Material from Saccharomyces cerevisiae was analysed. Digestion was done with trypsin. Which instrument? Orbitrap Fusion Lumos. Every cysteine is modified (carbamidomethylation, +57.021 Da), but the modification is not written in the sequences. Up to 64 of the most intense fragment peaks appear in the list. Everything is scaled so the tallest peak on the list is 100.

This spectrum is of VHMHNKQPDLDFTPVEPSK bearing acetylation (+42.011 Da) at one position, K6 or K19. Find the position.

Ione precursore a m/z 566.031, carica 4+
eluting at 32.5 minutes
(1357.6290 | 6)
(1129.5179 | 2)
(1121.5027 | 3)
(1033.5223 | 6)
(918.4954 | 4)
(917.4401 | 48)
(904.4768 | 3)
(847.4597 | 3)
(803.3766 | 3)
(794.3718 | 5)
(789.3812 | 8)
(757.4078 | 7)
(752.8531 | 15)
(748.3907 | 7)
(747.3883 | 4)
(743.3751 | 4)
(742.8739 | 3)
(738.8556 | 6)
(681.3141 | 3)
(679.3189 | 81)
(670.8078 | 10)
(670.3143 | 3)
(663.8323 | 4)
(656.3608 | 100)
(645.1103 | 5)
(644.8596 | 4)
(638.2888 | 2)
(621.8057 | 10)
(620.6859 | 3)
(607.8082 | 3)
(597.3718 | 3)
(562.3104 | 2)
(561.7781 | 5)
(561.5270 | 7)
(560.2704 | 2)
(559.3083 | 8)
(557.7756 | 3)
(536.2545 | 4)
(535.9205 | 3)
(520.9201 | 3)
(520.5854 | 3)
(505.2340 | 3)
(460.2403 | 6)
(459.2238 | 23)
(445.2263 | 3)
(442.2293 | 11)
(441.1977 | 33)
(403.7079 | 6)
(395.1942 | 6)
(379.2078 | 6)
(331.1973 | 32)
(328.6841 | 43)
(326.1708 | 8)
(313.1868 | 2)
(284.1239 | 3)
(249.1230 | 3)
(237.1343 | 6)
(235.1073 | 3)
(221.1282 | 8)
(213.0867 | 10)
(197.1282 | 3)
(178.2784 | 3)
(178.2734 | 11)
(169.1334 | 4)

K6 is the modified position, so the peptide reads VHMHNK[Acetyl]QPDLDFTPVEPSK. y6 at 656.3608, b11^2 at 679.3189 and b7 at 917.4401 can be matched with the modification on K6, but not with it on K19.

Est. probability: 99%
Peak labels: 331.1973 -> y3 | 460.2403 -> y4 | 559.3083 -> y5 | 656.3608 -> y6 | 328.6841 -> y6^2 | 757.4078 -> y7 | 379.2078 -> y7^2 | 904.4768 -> y8 | 237.1343 -> b2 | 505.2340 -> b4 | 789.3812 -> b6 | 395.1942 -> b6^2 | 917.4401 -> b7 | 459.2238 -> b7^2 | 1129.5179 -> b9 | 621.8057 -> b10^2 | 1357.6290 -> b11 | 679.3189 -> b11^2 | 752.8531 -> b12^2 | 803.3766 -> b13^2 | 535.9205 -> b13^3 | 313.1868 -> y3-18 | 442.2293 -> y4-18 | 663.8323 -> y12-18^2 | 670.3143 -> b11-18^2 | 670.8078 -> b11-17^2 | 794.3718 -> b13-18^2 | 561.5270 -> prec-18^4 | 561.7781 -> prec-17^4 | 169.1334 -> internal PV-28 | 197.1282 -> internal PV | 213.0867 -> internal PD | 221.1282 -> internal FT-28 | 249.1230 -> internal FT | 326.1708 -> internal PDL | 441.1977 -> internal PDLD | 536.2545 -> b13^3 13C